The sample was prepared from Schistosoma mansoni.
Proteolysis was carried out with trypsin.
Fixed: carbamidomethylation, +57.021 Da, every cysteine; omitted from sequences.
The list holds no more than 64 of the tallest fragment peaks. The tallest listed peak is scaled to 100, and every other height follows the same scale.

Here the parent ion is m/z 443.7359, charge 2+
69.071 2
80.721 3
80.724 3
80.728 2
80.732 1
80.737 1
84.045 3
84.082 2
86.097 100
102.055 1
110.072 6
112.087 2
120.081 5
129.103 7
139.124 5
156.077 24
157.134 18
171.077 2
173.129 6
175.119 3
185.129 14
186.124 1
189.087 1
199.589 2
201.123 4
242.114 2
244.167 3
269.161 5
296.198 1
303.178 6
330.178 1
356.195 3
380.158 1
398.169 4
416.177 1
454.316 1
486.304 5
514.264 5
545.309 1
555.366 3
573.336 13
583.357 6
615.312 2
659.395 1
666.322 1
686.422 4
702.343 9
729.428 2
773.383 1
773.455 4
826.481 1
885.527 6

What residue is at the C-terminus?
That is histidine (H).

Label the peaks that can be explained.
156.077 (y1 +H); 269.161 (y2 +I); 356.195 (y3 +S); 514.264 (y5 +AS); 615.312 (y6 +T); 702.343 (y7 +S); 773.383 (y8 +A); 185.129 (b2 +IA); 157.134 (a2); 244.167 (a3); 171.077 (internal-ST-18); 189.087 (internal-ST); 86.097 (Imm-L/I); 110.072 (Imm-H)

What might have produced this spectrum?
* IASTASSIH - 0.99
Another precursor seems to contribute: LSLSGGKPK, charge 2, m/z 443.77; its peaks: 201.123 (b2); 486.304 (y5); 573.336 (y6); 686.422 (y7); 773.455 (y8)